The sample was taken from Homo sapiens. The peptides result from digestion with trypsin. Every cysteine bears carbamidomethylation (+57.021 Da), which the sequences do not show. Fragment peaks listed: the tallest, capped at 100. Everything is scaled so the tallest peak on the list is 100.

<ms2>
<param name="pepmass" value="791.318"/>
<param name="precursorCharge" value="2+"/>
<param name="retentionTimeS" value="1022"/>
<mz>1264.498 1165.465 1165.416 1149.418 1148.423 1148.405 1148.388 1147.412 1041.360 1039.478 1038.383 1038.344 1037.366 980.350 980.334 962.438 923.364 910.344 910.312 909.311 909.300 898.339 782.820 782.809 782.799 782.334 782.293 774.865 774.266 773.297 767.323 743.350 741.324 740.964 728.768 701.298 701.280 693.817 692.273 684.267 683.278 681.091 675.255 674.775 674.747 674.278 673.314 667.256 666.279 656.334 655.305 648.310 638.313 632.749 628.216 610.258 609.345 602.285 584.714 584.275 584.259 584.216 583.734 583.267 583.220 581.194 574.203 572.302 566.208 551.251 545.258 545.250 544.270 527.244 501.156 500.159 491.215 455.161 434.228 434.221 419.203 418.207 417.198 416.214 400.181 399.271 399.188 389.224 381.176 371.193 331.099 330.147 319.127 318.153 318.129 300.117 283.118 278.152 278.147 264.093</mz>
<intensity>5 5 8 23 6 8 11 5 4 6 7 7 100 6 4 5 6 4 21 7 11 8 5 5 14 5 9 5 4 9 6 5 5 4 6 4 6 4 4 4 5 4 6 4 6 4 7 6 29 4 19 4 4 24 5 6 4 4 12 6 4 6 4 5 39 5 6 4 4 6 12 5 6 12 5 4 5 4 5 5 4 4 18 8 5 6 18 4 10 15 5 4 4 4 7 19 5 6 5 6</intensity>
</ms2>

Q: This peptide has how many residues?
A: It contains 14 residues.

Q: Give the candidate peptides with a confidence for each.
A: ESTVQGAY[+79.9663]GSEDMK [90%]

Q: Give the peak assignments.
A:
y2: 278.152
y6: 666.279
y7: 909.311
y7++: 455.161
y8: 980.350
y9: 1037.366
y10: 1165.416
y10++: 583.220
y11: 1264.498
y11++: 632.749
y12++: 683.278
b3: 318.129
b4: 417.198
b5: 545.258
b6: 602.285
b7: 673.314
y10-H2O: 1147.412
y10-NH3: 1148.405
y10-H2O++: 574.203
y12-H2O++: 674.278
y12-NH3++: 674.747
b3-H2O: 300.117
b4-H2O: 399.188
b5-H2O: 527.244
b6-H2O: 584.275
b7-H2O: 655.305
b8-H2O: 898.339
p-H2O++: 782.293
p-NH3++: 782.799
internal STVQ: 416.214
internal QGAY[+79.9663]: 500.159
y12-H2O++ 13C: 674.775
y12-NH3++ 13C: 675.255
y10-H2O 13C: 1148.423

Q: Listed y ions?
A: y2, y6, y7, y8, y9, y10, y11 and y12.

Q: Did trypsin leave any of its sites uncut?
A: The peptide contains none.